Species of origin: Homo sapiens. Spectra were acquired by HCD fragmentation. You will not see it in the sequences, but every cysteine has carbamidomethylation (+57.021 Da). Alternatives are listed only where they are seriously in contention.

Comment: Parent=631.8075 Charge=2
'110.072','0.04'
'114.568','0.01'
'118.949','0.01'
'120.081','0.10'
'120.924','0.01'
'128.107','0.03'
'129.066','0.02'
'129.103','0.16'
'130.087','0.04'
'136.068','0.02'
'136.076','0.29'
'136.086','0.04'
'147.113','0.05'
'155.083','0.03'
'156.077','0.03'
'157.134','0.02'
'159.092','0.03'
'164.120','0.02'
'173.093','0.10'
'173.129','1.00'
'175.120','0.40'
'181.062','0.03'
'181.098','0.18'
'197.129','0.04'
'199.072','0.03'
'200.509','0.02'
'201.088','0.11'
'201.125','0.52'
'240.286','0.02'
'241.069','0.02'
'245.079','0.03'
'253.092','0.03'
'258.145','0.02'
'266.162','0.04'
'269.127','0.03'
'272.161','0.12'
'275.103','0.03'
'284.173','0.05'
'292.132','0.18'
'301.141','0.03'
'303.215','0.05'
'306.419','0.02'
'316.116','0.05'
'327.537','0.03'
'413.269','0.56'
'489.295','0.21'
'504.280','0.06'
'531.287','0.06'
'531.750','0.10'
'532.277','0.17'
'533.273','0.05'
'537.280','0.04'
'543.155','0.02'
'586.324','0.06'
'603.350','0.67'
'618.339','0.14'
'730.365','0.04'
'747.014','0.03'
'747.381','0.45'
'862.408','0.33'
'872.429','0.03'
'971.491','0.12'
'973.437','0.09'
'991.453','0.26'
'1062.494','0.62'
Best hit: SIAEDEEWKR
Confidence: 50%
Other contenders: SLAEDEEWKR (confidence 50%)
Precursor neutral mass: 1261.600 Da
Peak identities (first sequence):
  175.120 y(1)
  303.215 y(2)
  489.295 y(3)
  618.339 y(4)
  747.381 y(5)
  862.408 y(6)
  991.453 y(7)
  1062.494 y(8)
  531.750 y(8)(2+)
  201.125 b(2)
  272.161 b(3)
  973.437 y(7)-H2O
  173.129 a(2)
  173.093 internal AE-CO
  201.088 internal AE
  245.079 internal ED
  316.116 internal AED
  159.092 Imm-W